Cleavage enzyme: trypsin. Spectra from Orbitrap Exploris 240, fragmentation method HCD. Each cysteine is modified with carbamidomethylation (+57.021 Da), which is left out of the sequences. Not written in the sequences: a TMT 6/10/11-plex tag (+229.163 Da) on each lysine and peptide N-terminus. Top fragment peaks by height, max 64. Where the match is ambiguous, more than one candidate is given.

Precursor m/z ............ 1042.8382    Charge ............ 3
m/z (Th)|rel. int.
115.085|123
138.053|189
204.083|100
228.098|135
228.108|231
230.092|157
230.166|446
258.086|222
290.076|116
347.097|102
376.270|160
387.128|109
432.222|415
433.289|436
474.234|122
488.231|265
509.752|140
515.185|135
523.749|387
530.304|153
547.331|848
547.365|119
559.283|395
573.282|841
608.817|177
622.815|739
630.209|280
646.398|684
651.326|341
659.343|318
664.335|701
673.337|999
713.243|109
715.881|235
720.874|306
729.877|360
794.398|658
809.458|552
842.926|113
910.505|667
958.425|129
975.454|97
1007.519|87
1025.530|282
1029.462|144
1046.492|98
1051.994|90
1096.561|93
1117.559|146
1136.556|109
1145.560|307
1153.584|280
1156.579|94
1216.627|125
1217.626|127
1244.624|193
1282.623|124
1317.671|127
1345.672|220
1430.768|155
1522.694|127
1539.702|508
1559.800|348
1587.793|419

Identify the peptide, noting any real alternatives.
#1 SDSRGGGEAVVTLEPCEGADTYVNGK | 99%

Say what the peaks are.
376.270 y1, 433.289 y2, 547.331 y3, 646.398 y4, 809.458 y5, 910.505 y6, 1025.530 y7, 1096.561 y8, 1153.584 y9, 1282.623 y10, 1539.702 y12, 432.222 b2, 975.454 b8, 488.231 b8^2, 1046.492 b9, 523.749 b9^2, 1145.560 b10, 573.282 b10^2, 1244.624 b11, 622.815 b11^2, 1345.672 b12, 673.337 b12^2, 729.877 b13^2, 1587.793 b14, 794.398 b14^2, 842.926 b15^2, 530.304 y3-NH3, 1007.519 y7-H2O, 1136.556 y9-NH3, 958.425 b8-NH3, 1029.462 b9-NH3, 664.335 b12-H2O^2, 720.874 b13-H2O^2, 1117.559 a10, 1216.627 a11, 1317.671 a12, 1559.800 a14, 230.092 int(PC-CO), 258.086 int(PC), 290.076 int(CE), 347.097 int(CEG), 387.128 int(EPC), 515.185 int(PCEGA), 630.209 int(PCEGAD), 230.166 intact tag, 1217.626 a11 iso1

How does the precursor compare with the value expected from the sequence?
The expected m/z is 1042.8520, making the error -13.2 ppm.

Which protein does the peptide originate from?
Kinesin-like protein KIF1A (Kif1a, P33173), residues 545 to 570.

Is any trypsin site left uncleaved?
1: after R4.